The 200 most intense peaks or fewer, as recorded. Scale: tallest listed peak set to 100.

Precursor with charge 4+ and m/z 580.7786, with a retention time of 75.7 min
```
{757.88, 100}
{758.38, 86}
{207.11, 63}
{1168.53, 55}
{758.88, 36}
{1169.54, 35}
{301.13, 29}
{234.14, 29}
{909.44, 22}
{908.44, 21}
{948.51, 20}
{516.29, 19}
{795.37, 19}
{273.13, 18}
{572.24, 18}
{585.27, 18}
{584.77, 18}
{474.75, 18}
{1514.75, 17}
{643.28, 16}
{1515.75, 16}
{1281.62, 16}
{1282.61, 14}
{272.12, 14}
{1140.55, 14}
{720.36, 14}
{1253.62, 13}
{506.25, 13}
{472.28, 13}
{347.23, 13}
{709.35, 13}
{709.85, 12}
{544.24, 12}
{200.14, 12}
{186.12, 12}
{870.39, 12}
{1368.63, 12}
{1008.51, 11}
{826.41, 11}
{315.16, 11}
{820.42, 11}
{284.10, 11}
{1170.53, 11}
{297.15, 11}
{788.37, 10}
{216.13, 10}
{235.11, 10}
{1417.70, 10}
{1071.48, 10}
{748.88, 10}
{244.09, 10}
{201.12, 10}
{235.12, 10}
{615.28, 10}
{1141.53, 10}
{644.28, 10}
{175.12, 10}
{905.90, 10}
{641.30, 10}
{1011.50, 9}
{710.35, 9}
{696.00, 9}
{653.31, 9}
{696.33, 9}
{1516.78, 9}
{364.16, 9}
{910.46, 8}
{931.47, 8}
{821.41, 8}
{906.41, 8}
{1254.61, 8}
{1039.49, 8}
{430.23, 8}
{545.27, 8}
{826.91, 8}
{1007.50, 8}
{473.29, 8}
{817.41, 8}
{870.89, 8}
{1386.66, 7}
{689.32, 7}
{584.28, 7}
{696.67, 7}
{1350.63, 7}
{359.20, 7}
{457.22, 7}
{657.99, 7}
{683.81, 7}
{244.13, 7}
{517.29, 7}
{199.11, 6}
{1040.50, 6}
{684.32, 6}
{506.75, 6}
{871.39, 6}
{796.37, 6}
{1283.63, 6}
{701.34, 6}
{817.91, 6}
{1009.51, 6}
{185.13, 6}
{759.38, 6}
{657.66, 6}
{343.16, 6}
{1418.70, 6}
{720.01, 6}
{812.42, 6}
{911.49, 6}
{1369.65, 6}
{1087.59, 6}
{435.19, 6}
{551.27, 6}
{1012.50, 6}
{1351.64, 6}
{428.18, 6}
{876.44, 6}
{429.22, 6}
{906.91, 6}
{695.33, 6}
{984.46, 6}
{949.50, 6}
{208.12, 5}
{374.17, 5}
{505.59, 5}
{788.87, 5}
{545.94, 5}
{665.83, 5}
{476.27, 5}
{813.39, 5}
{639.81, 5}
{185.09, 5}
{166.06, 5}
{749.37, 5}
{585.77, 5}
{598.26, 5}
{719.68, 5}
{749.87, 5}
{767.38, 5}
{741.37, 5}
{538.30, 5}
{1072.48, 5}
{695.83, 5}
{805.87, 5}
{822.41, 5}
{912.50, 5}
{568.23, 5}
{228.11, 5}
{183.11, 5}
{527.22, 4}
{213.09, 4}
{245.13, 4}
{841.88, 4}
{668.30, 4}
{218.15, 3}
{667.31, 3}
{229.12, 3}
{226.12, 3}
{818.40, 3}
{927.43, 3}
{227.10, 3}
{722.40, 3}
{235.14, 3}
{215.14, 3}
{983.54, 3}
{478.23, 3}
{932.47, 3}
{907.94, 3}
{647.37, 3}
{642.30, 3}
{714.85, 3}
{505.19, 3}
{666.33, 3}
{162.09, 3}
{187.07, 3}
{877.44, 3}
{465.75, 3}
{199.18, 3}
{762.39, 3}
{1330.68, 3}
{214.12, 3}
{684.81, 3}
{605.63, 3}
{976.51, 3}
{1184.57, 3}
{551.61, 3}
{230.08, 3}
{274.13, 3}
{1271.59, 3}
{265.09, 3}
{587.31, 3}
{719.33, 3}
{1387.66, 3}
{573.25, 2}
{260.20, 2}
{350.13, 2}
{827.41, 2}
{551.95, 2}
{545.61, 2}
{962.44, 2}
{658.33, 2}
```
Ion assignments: a(2) at 207.11 | a(2) M+1 at 208.12 | y(2)-18 at 216.13 | y(2) at 234.14 | b(2) at 235.11 | y(2) M+1 at 235.14 | ADG internal at 244.09 | DGV internal at 272.12 | ADGV internal at 343.16 | y(3) at 347.23 | b(3) at 350.13 | PFE internal at 374.17 | PSGAD internal at 428.18 | GVYH internal at 457.22 | y(4) at 476.27 | y(14)^3 at 505.59 | y(15)^3 at 551.27 | y(15)^3 M+1 at 551.61 | y(15)^3 M+2 at 551.95 | PSGADR internal at 584.28 | PNPFE internal at 585.27 | y(16)^3 at 605.63 | y(18)^3 at 657.66 | y(18)^3 M+1 at 657.99 | y(12)^2 at 665.83 | y(12)^2 M+1 at 666.33 | y(19)^3 at 696.00 | y(19)^3 M+1 at 696.33 | y(19)^3 M+2 at 696.67 | y(13)^2 at 709.35 | y(13)^2 M+1 at 709.85 | y(13)^2 M+2 at 710.35 | y(20)^3 at 719.68 | y(20)^3 M+1 at 720.01 | y(14)-18^2 at 748.88 | y(14)-17^2 at 749.37 | y(14)-17^2 M+1 at 749.87 | y(14)^2 at 757.88 | y(14)^2 M+1 at 758.38 | y(14)^2 M+2 at 758.88 | y(14)^2 M+3 at 759.38 | y(7)-17 at 817.41 | y(7)-17 M+1 at 818.40 | y(15)^2 at 826.41 | y(15)^2 M+1 at 826.91 | y(15)^2 M+2 at 827.41 | y(16)^2 at 907.94 | y(8) at 931.47 | y(8) M+1 at 932.47 | y(9) at 1087.59 | y(12) at 1330.68 | y(13) at 1417.70 | y(13) M+1 at 1418.70 | y(14) at 1514.75 | y(14) M+1 at 1515.75
Peptide: YADGVYHPSGADRPNPFELSK
Estimated confidence: high
PTMs: none
Elemental formula: C104H150N28O33
Backbone bonds with an ion: 13 of 20
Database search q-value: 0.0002
Protein: NAD(P)H oxidase (H2O2-forming) (MEDL_7909, A0A8S3QDP3)
Taxon: Mytilus edulis
Precursor neutral mass: 2319.085 Da

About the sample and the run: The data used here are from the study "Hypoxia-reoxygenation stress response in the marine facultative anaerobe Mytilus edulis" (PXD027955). The biological source of the sample is Mytilus edulis. Conditions of this sample: material: digestive gland mitochondria; extract: phosphoprotein enrichment; treatment: normoxic control. The digest was prepared with trypsin. Spectra from Q Exactive.